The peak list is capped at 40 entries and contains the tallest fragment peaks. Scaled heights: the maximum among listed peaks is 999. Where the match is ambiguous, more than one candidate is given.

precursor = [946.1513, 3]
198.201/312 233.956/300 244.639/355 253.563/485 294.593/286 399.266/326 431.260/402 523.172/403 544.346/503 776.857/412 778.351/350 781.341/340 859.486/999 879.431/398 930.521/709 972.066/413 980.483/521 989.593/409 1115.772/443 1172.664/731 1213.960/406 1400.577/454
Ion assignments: y8 (859.49), y11 (1172.66), y9 (930.52), y5 (544.35), y4 (431.26)
Match: LVDVSYGGENGFNQAIELASEVLANVK - weak

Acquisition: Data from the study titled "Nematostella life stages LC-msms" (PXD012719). The sample was prepared from Nematostella vectensis. The digest was prepared with trypsin. Instrument of acquisition: Q Exactive. Peaks come from MaxQuant's processed lists, in which most multiply charged fragments are given as 1+.